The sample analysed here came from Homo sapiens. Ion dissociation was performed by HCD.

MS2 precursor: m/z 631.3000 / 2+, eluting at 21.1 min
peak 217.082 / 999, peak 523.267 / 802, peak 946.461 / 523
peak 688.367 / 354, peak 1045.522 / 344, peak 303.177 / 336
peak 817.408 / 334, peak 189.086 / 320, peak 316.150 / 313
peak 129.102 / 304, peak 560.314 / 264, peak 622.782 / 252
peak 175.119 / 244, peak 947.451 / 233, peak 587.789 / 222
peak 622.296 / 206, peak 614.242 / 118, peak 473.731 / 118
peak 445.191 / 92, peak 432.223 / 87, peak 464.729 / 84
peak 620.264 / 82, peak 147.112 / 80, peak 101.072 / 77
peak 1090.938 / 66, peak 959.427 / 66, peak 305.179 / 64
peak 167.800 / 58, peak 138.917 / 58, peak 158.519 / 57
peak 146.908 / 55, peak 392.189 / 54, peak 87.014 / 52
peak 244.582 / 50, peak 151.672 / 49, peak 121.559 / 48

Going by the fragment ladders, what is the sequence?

At charge 2+, a precursor m/z of 631.3000 gives a neutral mass of 1260.585 Da.

Series: y; read from: C-terminus; start: water plus a proton (19.018):
y1 175.119: +156.101 = R
y2 303.177: +128.058 = Q
y3 432.223: +129.046 = E
y4 560.314: +128.091 = K
y5 688.367: +128.053 = Q
y6 817.408: +129.041 = E
y7 946.461: +129.053 = E
y8 1045.522: +99.061 = V
Spacing between the final y ion and MH+: 216.07 = a gap (could be D + T, or E + S, in either order)

The b-ion series, read from the N-terminus, with a start of 1.007 (one proton):
b2 217.082: +216.075 = a gap (could be D + T, or E + S, in either order)
b3 316.150: +99.068 = V
b4 445.191: +129.041 = E
b(n) 959.427: +514.236 = a stretch that the mass alone does not identify
Delta mass, final b ion to full peptide (MH+ minus water): 284.16 = a gap (could be Q + R, in either order)

The steps fix (216.075 Da)VEEQKEQR, where a mass stands for residues that they leave open.

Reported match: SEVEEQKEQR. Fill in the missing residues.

SE weighs 216.075, for the gap of 216.075.
Whole peptide: calculated 1260.595 Da, measured 1260.585.

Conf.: fairly high, 90%
Fragment matches:
imm(Q)	101.072
y1+	175.119
a2+	189.086
b2+	217.082
y2+	303.177
b3+	316.150
y3+	432.223
b4+	445.191
y7-H2O++	464.729
y7++	473.731
y8++	523.267
y4+	560.314
y9++	587.789
p-H2O++	622.296
p-NH3++	622.782
y5+	688.367
y6+	817.408
y7+	946.461
b8+	959.427
y8+	1045.522